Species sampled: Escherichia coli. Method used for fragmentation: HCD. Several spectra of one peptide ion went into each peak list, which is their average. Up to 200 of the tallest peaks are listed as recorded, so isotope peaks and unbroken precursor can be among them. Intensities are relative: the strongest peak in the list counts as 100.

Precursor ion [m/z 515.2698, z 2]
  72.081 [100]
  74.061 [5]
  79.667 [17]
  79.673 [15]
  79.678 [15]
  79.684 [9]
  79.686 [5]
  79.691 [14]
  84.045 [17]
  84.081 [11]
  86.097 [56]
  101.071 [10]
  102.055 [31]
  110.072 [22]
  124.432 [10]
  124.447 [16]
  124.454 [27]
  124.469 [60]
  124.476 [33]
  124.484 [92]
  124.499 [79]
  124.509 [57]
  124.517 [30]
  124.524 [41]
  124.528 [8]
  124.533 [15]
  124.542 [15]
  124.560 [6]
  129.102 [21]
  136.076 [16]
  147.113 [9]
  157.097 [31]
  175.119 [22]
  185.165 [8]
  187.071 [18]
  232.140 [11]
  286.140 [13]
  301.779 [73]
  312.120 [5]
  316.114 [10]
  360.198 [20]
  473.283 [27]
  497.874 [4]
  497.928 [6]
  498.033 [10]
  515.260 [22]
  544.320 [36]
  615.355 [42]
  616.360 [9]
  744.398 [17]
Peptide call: VGEEAAIQGR
Assignment confidence: firm, 99%
Other candidates: none in contention
Formula: C42H72N14O16 | Protein: Chaperonin GroEL (groEL, P0A6F5) | Protein positions: 336-345 | Taxon: Escherichia coli
Interpreted peaks:
imm V 72.081
imm E-18 84.045
imm L/I 86.097
imm Q 101.071
imm E 102.055
a2 129.102
b2 157.097
y1 175.119
y2 232.140
b3 286.140
internal GEE 316.114
y3 360.198
y4 473.283
y5 544.320
y6 615.355
y6+i 616.360
y7 744.398